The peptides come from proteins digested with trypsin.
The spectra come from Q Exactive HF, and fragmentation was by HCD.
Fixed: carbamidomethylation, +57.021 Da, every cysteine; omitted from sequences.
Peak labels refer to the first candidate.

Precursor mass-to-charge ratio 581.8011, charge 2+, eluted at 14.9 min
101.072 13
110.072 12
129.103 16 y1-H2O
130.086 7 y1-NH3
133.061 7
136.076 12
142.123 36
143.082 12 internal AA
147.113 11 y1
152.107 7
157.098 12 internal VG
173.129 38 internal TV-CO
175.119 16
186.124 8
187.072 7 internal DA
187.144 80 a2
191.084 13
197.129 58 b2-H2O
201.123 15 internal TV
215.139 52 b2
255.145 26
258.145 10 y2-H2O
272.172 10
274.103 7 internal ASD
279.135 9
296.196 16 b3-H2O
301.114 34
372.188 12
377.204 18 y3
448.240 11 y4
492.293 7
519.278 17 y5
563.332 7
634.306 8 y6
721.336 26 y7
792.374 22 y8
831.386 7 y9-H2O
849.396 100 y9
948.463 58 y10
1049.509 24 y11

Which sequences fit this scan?
ITVGASDAATEK, 0.99

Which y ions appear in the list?
y1, y3, y4, y5, y6, y7, y8, y9, y10 and y11.

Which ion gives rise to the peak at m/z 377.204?
Identity of m/z 377.204: y3 - the last 3 residues (TEK), charge 1+.